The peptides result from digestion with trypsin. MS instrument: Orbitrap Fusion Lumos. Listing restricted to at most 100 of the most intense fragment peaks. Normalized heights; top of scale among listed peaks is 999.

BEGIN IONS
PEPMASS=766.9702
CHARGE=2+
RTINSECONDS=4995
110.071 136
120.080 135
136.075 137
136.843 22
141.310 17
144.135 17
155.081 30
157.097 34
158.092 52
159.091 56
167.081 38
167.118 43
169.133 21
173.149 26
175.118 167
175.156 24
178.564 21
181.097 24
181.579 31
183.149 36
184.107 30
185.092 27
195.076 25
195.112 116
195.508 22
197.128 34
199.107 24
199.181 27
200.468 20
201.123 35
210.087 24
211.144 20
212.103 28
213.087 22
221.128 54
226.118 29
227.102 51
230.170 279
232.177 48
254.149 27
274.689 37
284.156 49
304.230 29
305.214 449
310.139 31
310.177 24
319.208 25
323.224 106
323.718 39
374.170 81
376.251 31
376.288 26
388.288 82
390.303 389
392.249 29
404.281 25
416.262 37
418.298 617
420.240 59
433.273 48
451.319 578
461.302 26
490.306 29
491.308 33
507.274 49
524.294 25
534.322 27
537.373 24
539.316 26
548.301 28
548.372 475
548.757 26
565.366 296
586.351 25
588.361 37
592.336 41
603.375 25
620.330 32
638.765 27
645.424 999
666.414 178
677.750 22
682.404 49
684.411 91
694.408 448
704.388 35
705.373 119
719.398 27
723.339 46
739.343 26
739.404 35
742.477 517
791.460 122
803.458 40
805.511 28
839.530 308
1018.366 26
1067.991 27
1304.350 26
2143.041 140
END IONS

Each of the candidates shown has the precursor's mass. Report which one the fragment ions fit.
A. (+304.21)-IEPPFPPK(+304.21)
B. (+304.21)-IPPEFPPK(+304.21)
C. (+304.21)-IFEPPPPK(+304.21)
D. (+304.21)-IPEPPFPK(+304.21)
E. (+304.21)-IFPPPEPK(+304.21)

Choose C, (+304.21)-IFEPPPPK(+304.21). How many b and y ions match? 4 for A, 4 for B, 9 for C, 3 for D and 4 for E.

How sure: confident, 99%
Identified fragments: 645.424 [y3], 418.298 [b1], 451.319 [y1], 742.477 [y4], 548.372 [y2], 305.214 [intact tag], 694.408 [b3], 390.303 [a1], 839.530 [y5], 565.366 [b2], 666.414 [a3], 120.080 [F immonium], 791.460 [b4], 195.112 [internal PP], 374.170 [internal FEP], 227.102 [internal EP], 167.118 [internal PP-CO], 199.107 [internal EP-CO], 537.373 [a2]